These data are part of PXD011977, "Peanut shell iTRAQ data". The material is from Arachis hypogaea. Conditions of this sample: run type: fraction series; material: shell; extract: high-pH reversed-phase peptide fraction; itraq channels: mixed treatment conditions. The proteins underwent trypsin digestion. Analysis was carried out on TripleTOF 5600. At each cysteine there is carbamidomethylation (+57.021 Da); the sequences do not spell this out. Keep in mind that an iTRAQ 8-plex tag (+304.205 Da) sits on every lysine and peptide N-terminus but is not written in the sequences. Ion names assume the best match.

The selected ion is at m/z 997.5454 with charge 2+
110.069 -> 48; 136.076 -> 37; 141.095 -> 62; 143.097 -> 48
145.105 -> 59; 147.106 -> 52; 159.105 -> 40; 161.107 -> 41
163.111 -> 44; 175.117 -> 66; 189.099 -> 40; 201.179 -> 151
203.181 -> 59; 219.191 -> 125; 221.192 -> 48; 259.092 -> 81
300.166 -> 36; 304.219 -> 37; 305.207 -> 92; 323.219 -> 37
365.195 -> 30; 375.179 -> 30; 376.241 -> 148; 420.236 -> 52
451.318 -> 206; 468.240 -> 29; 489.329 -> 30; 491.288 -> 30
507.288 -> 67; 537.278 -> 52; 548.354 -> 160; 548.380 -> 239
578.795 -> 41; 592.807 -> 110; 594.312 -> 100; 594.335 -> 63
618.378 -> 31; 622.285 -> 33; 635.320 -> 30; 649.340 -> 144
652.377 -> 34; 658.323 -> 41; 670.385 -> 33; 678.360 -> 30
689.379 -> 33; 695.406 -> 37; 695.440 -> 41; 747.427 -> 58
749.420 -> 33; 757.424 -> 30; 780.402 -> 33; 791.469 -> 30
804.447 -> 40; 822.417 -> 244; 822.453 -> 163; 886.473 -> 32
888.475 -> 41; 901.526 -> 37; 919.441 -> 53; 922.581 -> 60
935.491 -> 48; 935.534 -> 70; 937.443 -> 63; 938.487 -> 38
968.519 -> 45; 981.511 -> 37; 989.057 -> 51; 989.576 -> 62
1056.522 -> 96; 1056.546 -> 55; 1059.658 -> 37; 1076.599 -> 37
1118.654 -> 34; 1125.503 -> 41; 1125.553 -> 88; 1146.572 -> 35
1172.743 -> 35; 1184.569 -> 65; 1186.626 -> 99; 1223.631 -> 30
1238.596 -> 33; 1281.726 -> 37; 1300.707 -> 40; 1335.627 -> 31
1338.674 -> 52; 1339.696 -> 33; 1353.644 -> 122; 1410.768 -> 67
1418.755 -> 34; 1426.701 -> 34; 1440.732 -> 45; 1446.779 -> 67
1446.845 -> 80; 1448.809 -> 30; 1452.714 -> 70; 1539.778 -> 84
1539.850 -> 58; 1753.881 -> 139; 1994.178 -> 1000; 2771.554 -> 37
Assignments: 451.318 (y1); 548.380 (y2); 695.440 (y3); 922.581 (y5); 507.288 (b2); 594.312 (b3); 822.417 (b5); 935.534 (b6); 1186.626 (b8); 1446.779 (b10); 989.057 (p-NH3 2+); 110.069 (imm. H)
Assignment: AMSLDIHNLFPK
Probability: 0.99
Runners-up: none found
Mass error: -26.0 ppm | Protein: Bet v I/Major latex protein domain-containing protein (Ahy_B04g070186, A0A444ZFJ7) | Organism: Arachis hypogaea | Order not fixed by the main ion series: A1-M2, L4-D5